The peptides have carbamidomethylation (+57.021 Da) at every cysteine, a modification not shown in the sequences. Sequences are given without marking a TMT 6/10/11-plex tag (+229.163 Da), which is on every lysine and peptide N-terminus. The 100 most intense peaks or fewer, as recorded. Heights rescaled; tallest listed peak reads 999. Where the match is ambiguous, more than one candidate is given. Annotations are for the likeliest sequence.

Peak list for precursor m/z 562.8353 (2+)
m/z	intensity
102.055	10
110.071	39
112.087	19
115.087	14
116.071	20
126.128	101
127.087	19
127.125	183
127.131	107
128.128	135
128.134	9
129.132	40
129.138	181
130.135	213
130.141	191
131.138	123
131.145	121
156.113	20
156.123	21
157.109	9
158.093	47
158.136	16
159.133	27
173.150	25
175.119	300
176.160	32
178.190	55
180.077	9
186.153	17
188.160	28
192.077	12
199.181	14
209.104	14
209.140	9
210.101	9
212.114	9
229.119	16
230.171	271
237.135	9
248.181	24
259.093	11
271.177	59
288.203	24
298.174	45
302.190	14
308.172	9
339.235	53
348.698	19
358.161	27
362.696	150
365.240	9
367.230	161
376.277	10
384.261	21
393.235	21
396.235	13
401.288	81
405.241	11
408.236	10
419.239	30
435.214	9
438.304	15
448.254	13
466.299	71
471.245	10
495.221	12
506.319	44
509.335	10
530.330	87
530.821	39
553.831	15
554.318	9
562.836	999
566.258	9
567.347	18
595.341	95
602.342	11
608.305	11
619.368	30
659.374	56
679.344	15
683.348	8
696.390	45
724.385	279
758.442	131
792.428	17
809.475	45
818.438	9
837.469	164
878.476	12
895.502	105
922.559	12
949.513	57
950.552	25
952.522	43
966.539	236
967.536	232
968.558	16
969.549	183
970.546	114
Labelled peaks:
175.119: y1 +R
288.203: y2 +L
401.288: y3 +L
530.330: y4 +E
659.374: y5 +E
758.442: y6 +V
367.230: b1 +H
466.299: b2 +V
595.341: b3 +E
724.385: b4 +E
362.696: b4 2+
837.469: b5 +L
419.239: b5 2+
950.552: b6 +L
157.109: y1-H2O
158.093: y1-NH3
271.177: y2-NH3
384.261: y3-NH3
339.235: a1
438.304: a2
567.347: a3
696.390: a4
809.475: a5
922.559: a6
553.831: p-H2O 2+
554.318: p-NH3 2+
562.836: p 2+
229.119: internal VE
259.093: internal EE
358.161: internal VEE
471.245: internal VEEL
102.055: imm. E
110.071: imm. H
112.087: imm. R-NH3
230.171: tag ion
126.128: reporter ion
127.125: reporter ion
127.131: reporter ion
128.128: reporter ion
128.134: reporter ion
129.132: reporter ion
129.138: reporter ion
130.135: reporter ion
130.141: reporter ion
131.138: reporter ion
131.145: reporter ion
Proposed peptides:
1. HVEELLR 99%
Chemical formula: C47[13C]4H86N13[15N]O14
Explained intensity: 73%

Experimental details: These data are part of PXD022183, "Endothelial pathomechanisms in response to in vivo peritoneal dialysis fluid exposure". The sample was prepared from Homo sapiens. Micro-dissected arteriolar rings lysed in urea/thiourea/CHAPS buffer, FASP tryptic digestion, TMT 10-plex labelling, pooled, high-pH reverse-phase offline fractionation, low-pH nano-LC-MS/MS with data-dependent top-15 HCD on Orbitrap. The peptides come from proteins digested with trypsin. MS instrument: Q Exactive | fragmentation: HCD.